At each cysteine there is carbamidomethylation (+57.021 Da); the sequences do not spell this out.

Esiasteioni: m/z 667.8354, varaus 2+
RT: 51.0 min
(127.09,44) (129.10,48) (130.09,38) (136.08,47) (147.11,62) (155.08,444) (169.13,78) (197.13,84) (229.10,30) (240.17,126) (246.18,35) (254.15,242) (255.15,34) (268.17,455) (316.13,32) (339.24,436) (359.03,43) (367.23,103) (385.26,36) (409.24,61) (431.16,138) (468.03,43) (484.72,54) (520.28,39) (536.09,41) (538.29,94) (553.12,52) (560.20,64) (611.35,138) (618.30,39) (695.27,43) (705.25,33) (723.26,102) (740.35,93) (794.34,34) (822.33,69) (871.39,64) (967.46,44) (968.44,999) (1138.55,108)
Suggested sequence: VPGLPMSDQ(+0.98)YVK (confident)
Mods: deamidation on Q9
Elemental formula: C60H95N13O19S
Monoisotopic mass: 1333.6588 Da
Precursor error: -1.9 ppm
Share of listed intensity explained: 85%
Backbone bonds with an ion: 10 of 11
Source protein: AP-3 complex subunit delta-1 (AP3D1, O14617)
Neutral mass: 1333.656 Da
Explained peaks: y1 at 147.11, y2 at 246.18, y3 at 409.24, y4 at 538.29, y6 at 740.35, y7 at 871.39, y8 at 968.44, y8 2+ at 484.72, y10 at 1138.55, y11 2+ at 618.30, b2 at 197.13, b3 at 254.15, b4 at 367.23, y1-H2O at 129.10, y1-NH3 at 130.09, y4-H2O at 520.28, a2 at 169.13, a4 at 339.24, internal PG-CO at 127.09, internal PG at 155.08, internal PM at 229.10, internal PGL at 268.17, internal PMS at 316.13, internal PMSD at 431.16, internal PMSDQ(+0.98) at 560.20, internal PMSDQ(+0.98)Y at 723.26, Y immonium at 136.08

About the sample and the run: This one is from Homo sapiens. For digestion, trypsin was used. Fragment ions were generated by HCD.